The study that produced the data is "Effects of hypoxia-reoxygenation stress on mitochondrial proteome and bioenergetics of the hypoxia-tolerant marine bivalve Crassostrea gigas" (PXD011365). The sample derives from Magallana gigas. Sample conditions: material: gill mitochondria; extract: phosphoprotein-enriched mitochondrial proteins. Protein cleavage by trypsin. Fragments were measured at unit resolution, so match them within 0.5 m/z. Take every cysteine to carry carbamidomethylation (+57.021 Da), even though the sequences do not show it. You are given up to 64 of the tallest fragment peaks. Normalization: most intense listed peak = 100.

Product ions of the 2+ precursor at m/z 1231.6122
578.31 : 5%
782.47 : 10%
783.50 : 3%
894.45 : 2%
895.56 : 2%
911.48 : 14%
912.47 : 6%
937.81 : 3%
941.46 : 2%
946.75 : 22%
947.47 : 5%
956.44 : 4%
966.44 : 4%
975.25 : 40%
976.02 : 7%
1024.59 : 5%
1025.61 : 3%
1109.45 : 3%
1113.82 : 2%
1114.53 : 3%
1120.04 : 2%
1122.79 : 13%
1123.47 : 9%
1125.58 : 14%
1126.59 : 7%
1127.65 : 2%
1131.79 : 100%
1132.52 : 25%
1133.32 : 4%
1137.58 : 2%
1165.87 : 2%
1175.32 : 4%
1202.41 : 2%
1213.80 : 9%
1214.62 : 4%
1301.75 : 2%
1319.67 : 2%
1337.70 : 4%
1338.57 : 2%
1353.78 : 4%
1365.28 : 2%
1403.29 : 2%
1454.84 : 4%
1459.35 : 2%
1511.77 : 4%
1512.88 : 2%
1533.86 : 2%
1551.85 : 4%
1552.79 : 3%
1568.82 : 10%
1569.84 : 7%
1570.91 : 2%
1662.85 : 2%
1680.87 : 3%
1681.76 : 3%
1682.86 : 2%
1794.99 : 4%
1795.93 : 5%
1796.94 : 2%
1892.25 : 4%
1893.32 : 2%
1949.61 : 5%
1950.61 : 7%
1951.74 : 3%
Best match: ISPTDGPPEGGTEVTIEGFNFGIK
Estimated confidence: 0.99
Alternative assignments: none found
Modifications: none
Molecular formula: C110H168N26O38
Mass error: +3.5 ppm
Share of listed intensity explained: 68%
Backbone bonds with an ion: 14 of 23
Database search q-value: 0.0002
Measured neutral mass: 2461.210 Da
Residues the ladder does not order: P3-D5, P8-E9, E13-V14, G18-F19, N20-K24
Annotated peaks:
578.31 : 5% (y5+)
782.47 : 10% (y7+)
783.50 : 3% (y7+ isotope)
894.45 : 2% (unknown)
895.56 : 2% (unknown)
911.48 : 14% (y8+)
912.47 : 6% (y8+ isotope)
937.81 : 3% (unknown)
941.46 : 2% (unknown)
946.75 : 22% (y18++)
947.47 : 5% (unknown)
956.44 : 4% (unknown)
966.44 : 4% (unknown)
975.25 : 40% (y19++)
976.02 : 7% (unknown)
1024.59 : 5% (y9+)
1025.61 : 3% (y9+ isotope)
1109.45 : 3% (b12+)
1113.82 : 2% (unknown)
1114.53 : 3% (unknown)
1120.04 : 2% (unknown)
1122.79 : 13% (y22-H2O++)
1123.47 : 9% (unknown)
1125.58 : 14% (y10+)
1126.59 : 7% (y10+ isotope)
1127.65 : 2% (unknown)
1131.79 : 100% (y22++)
1132.52 : 25% (unknown)
1133.32 : 4% (unknown)
1137.58 : 2% (unknown)
1165.87 : 2% (unknown)
1175.32 : 4% (y23++)
1202.41 : 2% (unknown)
1213.80 : 9% (unknown)
1214.62 : 4% (unknown)
1301.75 : 2% (unknown)
1319.67 : 2% (b14-H2O+)
1337.70 : 4% (b14+)
1338.57 : 2% (b14+ isotope)
1353.78 : 4% (y12+)
1365.28 : 2% (unknown)
1403.29 : 2% (unknown)
1454.84 : 4% (y13+)
1459.35 : 2% (unknown)
1511.77 : 4% (y14+)
1512.88 : 2% (y14+ isotope)
1533.86 : 2% (b16-H2O+)
1551.85 : 4% (unknown)
1552.79 : 3% (unknown)
1568.82 : 10% (y15+)
1569.84 : 7% (y15+ isotope)
1570.91 : 2% (unknown)
1662.85 : 2% (b17-H2O+)
1680.87 : 3% (unknown)
1681.76 : 3% (unknown)
1682.86 : 2% (unknown)
1794.99 : 4% (y17+)
1795.93 : 5% (y17+ isotope)
1796.94 : 2% (unknown)
1892.25 : 4% (unknown)
1893.32 : 2% (unknown)
1949.61 : 5% (unknown)
1950.61 : 7% (unknown)
1951.74 : 3% (unknown)